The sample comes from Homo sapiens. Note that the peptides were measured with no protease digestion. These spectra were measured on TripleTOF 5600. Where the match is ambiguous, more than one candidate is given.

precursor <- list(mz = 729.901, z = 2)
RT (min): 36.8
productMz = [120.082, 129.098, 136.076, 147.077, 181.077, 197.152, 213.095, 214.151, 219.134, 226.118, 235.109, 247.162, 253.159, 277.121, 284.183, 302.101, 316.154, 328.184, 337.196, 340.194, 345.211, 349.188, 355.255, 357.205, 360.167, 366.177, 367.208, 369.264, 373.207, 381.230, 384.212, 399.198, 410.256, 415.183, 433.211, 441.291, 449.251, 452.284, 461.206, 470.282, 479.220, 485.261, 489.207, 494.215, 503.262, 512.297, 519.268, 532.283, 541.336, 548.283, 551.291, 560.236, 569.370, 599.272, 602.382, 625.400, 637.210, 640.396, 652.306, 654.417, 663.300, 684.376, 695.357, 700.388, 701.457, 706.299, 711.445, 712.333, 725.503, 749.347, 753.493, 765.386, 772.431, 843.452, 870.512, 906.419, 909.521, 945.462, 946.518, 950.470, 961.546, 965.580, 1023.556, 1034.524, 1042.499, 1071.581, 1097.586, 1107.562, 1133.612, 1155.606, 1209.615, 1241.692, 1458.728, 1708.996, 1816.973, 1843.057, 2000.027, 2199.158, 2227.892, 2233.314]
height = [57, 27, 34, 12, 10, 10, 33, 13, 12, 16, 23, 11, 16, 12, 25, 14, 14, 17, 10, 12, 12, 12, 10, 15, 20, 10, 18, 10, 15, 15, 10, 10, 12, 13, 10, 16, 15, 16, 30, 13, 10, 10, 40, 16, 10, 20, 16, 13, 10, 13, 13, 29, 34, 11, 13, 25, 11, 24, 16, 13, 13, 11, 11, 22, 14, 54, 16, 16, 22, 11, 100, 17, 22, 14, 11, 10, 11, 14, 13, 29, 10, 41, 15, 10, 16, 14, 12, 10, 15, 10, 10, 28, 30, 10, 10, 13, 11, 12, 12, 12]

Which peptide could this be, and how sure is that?
KLDLVAIPDFEAGA
Chance of being right: 0.99

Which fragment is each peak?
753.493 b7
120.082 immonium F
706.299 y7
965.580 b9
569.370 b5
560.236 int PDFEA
1241.692 b11
640.396 b6
328.184 int DLV
494.215 y5
452.284 b4-H2O
357.205 b3
470.282 b4
147.077 y2
340.194 b3-NH3

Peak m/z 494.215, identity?
The peak at m/z 494.215 is y5: the last 5 residues (FEAGA), charge 1+.

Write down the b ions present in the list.
b3, b4, b5, b6, b7, b9 and b11.

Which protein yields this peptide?
Leucyl-cystinyl aminopeptidase (LNPEP, Q9UIQ6), residues 416 to 429.